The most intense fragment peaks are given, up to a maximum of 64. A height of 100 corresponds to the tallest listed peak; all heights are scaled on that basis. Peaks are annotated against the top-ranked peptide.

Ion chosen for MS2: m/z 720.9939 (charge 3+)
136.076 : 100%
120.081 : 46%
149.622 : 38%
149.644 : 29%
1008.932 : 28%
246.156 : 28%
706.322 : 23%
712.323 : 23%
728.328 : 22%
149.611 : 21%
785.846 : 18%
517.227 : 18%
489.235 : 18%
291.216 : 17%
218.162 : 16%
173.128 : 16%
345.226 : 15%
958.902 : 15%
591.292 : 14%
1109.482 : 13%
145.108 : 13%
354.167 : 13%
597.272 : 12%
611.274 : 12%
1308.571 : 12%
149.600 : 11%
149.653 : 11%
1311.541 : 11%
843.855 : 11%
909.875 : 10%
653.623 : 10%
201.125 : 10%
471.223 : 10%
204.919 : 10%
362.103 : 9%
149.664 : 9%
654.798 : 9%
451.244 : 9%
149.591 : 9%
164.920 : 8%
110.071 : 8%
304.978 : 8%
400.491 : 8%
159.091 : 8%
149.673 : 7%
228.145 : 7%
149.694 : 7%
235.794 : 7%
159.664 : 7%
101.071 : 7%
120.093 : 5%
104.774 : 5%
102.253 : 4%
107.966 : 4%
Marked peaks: 101.071 immonium Q; 120.081 immonium F; 145.108 whole tag; 218.162 a_1; 246.156 b_1; 291.216 y_1; 345.226 b_2; 362.103 int(MDD); 451.244 y_2; 591.292 b_4; 611.274 y_3; 654.798 y_9 2+; 706.322 b_5; 712.323 y_4; 728.328 y_10 2+; 785.846 y_11 2+; 1109.482 y_7; 1308.571 y_9
Candidate: [iTRAQ4plex]-TVMDDFAQFLDTC[Carbamidomethyl]C[Carbamidomethyl]K[iTRAQ4plex] and a sodium ion in place of a proton (+21.982 Da), position not fixed by the fragments
Chance of being right: 90%
Protein match: Albumin (Alb, P07724)
Taxon: Mus musculus
Neutral mass: 2159.960 Da

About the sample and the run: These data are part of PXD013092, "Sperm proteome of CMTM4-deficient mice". Species of origin: Mus musculus. Sample details: material: sperm; itraq mix: Cmtm4 knockout and wild type. Digestion was done with trypsin. Measurements were performed with Q Exactive as the instrument.